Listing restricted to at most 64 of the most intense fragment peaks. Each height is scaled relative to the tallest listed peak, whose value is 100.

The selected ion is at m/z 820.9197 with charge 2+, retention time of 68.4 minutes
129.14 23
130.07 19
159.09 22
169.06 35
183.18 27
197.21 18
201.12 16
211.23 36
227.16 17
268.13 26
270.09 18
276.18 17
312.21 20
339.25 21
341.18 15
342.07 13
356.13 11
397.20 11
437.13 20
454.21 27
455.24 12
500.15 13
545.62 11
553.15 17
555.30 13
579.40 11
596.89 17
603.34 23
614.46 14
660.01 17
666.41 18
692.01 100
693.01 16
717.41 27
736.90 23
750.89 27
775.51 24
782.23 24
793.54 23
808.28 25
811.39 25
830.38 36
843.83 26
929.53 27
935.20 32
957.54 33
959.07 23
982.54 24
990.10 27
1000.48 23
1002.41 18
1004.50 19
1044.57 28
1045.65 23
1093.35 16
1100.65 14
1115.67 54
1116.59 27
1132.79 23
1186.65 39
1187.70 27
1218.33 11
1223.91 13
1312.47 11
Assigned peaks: y5+ = 603.34 | y6+ +N = 717.41 | y7+ +I = 830.38 | y8+ +V = 929.53 | y9+ +D = 1044.57 | y10+ +A = 1115.67 | y11+ +A = 1186.65 | y13++ +PV = 692.01 | b3+ +EEP = 356.13 | b4+ +V = 455.24 | b8+ = 811.39 | y3-H2O+ = 341.18 | b4-H2O+ = 437.13 | y9+ isotope = 1045.65 | y10+ isotope = 1116.59 | y11+ isotope = 1187.70
Call: EEPVAADVINPM[Oxidation]ALR
Confidence: almost certain, 99%
Mods: oxidation on M12 | Formula: C70H117N19O24S | Monoisotopic mass: 1639.8240 Da | Mass error: +0.5 ppm | Share of listed intensity explained: 34% | Source protein: U4/U6.U5 tri-snRNP-associated protein 1 (Sart1, Q9Z315) | Species: Mus musculus | Observed mass: 1639.825 Da | Residues whose order the peaks leave open: P11-R15

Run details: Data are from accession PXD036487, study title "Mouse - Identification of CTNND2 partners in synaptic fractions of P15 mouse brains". Source species: Mus musculus. Sample details: strain: Swiss; material: brain synaptic membrane fraction; time: postnatal day 15. The protein sample was treated with trypsin for digestion. Fragmentation by HCD; spectra measured on Orbitrap Fusion. Low-resolution MS/MS; allow 0.5 m/z on fragment masses.